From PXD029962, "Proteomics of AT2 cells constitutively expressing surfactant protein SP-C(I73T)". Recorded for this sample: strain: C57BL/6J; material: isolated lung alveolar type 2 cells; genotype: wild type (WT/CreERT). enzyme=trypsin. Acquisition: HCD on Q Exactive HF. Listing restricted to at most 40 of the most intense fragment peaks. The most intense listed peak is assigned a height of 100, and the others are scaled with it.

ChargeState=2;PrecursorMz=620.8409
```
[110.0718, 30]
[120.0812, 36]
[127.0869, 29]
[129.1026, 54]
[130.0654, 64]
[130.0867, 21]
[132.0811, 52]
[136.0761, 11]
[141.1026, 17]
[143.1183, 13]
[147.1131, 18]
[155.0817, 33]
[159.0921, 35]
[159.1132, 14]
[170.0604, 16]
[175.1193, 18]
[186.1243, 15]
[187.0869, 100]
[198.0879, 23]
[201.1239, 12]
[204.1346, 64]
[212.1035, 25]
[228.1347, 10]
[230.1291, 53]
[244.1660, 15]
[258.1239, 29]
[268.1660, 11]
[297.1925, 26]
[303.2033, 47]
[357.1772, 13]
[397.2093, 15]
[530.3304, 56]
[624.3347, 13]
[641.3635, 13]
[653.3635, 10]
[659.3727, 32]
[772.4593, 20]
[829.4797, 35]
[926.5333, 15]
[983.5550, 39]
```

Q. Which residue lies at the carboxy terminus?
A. Lysine, i.e. K.

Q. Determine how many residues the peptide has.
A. Number of residues: 13.

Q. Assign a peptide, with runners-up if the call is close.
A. AWGPGLEGGIVGK 99%

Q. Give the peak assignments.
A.
127.0869 internal-GP-CO
129.1026 y1-H2O
130.0867 y1-NH3
147.1131 y1
155.0817 internal-GP
159.0921 imm. W
186.1243 y2-H2O
204.1346 y2
212.1035 internal-GPG
228.1347 internal-GGI
230.1291 a2
258.1239 b2
268.1660 internal-PGL
303.2033 y3
357.1772 internal-GLEG
397.2093 internal-PGLE
530.3304 y6
641.3635 y7-H2O
659.3727 y7
772.4593 y8
829.4797 y9
926.5333 y10
983.5550 y11

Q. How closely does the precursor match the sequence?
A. Calc. m/z 620.8379, error +4.9 ppm.